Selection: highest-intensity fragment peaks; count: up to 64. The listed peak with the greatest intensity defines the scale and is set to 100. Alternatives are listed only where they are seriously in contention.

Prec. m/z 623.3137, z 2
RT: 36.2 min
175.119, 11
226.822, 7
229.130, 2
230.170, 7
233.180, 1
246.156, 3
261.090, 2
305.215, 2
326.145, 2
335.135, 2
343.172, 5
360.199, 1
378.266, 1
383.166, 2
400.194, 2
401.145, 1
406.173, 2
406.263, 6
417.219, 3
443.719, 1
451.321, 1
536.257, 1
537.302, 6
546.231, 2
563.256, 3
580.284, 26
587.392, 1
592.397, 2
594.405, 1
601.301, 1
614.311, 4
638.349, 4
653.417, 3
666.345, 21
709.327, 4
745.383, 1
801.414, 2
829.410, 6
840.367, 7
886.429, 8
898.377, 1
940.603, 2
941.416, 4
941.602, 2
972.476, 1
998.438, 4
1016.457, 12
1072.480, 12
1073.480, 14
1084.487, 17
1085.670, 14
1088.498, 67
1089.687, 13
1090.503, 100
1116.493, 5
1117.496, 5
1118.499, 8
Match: (+304.21)-TMEYGNAR
Confidence: very high
Modified residues: a TMTpro tag on the N-terminus | Formula: C46[13C]7H85N13[15N]2O17S | Monoisotopic mass: 1244.6144 Da | Error: -1.3 ppm | Explained intensity: 30% | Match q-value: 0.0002 | Precursor neutral mass: 1244.613 Da | Residues whose order the peaks leave open: none
Ion assignments:
175.119,y1
246.156,y2
360.199,y3
417.219,y4
580.284,y5
709.327,y6
840.367,y7
406.263,b1
537.302,b2
666.345,b3
829.410,b4
886.429,b5
229.130,y2-17
343.172,y3-17
400.194,y4-17
563.256,y5-17
378.266,a1
638.349,a3
801.414,a4
614.311,p-18^2+
335.135,internal-YGN
406.173,internal-YGNA
305.215,whole tag

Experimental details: Proteolysis: trypsin. The measurements were made on Orbitrap Fusion Lumos.